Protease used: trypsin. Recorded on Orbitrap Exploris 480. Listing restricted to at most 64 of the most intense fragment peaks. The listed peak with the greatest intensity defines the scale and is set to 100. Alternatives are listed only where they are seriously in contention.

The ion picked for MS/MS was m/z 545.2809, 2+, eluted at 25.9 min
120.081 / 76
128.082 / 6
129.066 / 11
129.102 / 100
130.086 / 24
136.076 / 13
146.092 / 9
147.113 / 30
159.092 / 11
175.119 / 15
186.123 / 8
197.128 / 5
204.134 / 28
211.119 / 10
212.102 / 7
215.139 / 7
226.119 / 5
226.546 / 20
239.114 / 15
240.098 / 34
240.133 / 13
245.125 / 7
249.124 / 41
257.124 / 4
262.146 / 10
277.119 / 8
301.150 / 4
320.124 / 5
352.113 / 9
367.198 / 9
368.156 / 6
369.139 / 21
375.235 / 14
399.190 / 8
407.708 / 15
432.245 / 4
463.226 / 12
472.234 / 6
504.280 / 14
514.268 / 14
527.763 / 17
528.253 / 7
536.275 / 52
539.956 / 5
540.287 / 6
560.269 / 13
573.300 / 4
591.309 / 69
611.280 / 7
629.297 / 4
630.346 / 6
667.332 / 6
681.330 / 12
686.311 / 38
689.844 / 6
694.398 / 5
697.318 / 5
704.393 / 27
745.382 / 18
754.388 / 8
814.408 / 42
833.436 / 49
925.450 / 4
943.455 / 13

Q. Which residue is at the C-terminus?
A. Arginine, written R.

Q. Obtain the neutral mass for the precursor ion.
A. In daltons, 1088.547, from (m/z − 1.00728) × 2.

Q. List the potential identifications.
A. QQEISEISR
Chance of being right: 0.99

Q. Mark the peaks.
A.
y1: 175.12
b2-H2O: 239.11
b2-NH3: 240.10
y2-NH3: 245.13
b2: 257.12
b3-H2O: 368.16
b3-NH3: 369.14
y3: 375.24
y4: 504.28
precursor-H2O++: 536.28
y5-H2O: 573.30
y5: 591.31
b6-H2O: 697.32
y6: 704.39
y7: 833.44